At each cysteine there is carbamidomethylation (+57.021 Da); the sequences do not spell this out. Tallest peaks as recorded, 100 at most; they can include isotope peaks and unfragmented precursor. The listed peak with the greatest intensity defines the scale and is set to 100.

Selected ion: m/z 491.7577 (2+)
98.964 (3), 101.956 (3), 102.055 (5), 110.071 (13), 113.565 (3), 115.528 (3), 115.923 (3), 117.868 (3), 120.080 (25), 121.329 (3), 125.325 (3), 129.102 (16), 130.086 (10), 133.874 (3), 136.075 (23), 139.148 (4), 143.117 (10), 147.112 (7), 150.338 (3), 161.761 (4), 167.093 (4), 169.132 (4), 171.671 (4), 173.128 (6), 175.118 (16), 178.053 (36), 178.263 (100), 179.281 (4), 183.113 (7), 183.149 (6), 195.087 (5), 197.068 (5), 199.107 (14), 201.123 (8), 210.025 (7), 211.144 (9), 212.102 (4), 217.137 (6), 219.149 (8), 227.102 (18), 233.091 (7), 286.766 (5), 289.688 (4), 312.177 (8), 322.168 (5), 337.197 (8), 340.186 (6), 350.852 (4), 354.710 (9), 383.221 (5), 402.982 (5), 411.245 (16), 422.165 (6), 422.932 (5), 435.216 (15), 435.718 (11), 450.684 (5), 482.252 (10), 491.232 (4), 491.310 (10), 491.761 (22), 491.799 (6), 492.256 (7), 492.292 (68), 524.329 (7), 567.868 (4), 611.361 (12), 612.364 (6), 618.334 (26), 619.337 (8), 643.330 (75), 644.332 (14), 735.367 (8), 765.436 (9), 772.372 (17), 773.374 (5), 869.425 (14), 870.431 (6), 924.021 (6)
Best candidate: LPEPNWAR, 90%
PTMs: none; Matched intensity: 26%; From protein: Geranylgeranyl transferase type-2 subunit alpha (RABGGTA, A0A096NXB1); Observed mass: 981.501 Da
Identified fragments: 102.055 = E immonium | 175.118 = y(1) | 183.149 = a(2) | 211.144 = b(2) | 322.168 = y(5)++ | 340.186 = b(3) | 435.216 = y(7)++ | 435.718 = y(7)++ M+1 | 491.761 = p++ | 643.330 = y(5) | 644.332 = y(5) M+1 | 772.372 = y(6) | 773.374 = y(6) M+1 | 869.425 = y(7) | 870.431 = y(7) M+1

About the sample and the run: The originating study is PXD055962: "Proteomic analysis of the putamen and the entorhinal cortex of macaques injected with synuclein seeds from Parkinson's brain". Experimental condition: organism: Papio (baboon). The digestion used trypsin. Instrument: Orbitrap Fusion Lumos; fragmentation: HCD.